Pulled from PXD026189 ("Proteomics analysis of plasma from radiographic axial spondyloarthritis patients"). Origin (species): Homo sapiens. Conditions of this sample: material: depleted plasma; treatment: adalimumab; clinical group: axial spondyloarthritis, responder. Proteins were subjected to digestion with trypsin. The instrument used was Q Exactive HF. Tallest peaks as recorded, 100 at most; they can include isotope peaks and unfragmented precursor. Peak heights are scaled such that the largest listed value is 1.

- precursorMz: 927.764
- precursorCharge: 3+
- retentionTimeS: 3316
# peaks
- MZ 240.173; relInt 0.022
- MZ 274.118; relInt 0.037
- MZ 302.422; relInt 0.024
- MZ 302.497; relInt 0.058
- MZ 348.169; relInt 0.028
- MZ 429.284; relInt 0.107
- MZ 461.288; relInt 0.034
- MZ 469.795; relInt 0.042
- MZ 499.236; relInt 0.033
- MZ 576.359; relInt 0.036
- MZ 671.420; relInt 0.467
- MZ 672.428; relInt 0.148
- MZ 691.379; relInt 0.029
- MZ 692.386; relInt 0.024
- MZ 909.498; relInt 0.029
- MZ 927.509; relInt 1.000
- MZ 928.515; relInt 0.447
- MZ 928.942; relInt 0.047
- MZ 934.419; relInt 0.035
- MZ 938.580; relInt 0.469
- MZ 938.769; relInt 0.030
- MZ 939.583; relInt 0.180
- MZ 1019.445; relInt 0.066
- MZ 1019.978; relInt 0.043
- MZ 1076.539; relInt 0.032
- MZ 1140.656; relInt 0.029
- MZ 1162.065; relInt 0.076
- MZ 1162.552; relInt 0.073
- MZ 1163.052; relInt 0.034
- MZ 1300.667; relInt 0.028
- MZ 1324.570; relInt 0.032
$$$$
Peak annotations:
ion	m/z
y9	938.58
y6	671.42
y9+i	939.58
y6+i	672.43
y22²⁺	1162.07
b9	1019.45
y9²⁺	469.80
b2	274.12
y4	461.29
y11	1140.66
y12	1300.67
Top candidate: WSGQTAIC[+57.0215]DNGAGYC[+57.0215]SN[+0.9840]PGIPIGTRK, moderate, 80% / WSGQTAIC[+57.0215]DN[+0.9840]GAGYC[+57.0215]SNPGIPIGTRK, very weak, 10%
From protein: Complement factor B (CFB, P00751) | Location: 151-176 | Protein's organism: Homo sapiens | Observed mass: 2780.270 Da